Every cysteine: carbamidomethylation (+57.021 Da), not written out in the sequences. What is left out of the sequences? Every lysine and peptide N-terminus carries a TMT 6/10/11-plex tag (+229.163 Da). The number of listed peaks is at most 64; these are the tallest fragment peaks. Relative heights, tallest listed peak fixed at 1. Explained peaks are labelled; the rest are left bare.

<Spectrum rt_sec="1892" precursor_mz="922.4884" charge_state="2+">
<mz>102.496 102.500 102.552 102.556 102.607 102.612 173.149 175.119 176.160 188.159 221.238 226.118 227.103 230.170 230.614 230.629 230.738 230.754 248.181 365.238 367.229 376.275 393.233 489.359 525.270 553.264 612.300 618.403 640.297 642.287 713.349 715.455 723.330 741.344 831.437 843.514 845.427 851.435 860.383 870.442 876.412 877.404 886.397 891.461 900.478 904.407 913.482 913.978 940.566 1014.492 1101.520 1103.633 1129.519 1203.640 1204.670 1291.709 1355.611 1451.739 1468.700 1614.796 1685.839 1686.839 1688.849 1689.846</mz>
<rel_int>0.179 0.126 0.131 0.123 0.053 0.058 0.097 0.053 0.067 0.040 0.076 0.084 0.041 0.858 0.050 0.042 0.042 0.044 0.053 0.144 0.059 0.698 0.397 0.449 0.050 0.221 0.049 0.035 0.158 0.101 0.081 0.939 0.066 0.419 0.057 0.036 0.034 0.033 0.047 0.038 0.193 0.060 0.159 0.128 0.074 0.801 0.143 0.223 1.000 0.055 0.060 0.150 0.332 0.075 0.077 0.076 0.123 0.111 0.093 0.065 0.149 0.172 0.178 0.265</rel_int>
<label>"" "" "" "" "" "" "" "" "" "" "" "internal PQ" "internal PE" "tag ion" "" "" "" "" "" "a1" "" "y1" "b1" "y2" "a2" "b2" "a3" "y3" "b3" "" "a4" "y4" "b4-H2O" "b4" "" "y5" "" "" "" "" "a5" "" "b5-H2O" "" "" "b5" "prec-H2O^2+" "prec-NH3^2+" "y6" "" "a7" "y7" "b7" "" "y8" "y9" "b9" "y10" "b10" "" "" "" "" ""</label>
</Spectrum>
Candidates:
- YCSTYPQPELK | 0.99
Modified residues: only the fixed ones; Theoretical neutral mass: 1842.9592 Da; Error: +1.7 ppm; Organism: Oceanidesulfovibrio marinus; Measured neutral mass: 1842.962 Da; Residues whose order the peaks leave open: none

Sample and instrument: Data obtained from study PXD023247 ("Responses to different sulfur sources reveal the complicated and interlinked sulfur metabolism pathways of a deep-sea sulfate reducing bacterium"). The sample originates from Oceanidesulfovibrio marinus. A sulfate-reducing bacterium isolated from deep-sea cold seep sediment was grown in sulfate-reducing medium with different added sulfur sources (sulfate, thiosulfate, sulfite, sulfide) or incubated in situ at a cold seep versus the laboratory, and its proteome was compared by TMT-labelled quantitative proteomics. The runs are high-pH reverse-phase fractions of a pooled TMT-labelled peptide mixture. Sample details: run type: fraction series; strain: CS1; material: cells. The protease here was trypsin. Acquired on Q Exactive Plus with HCD.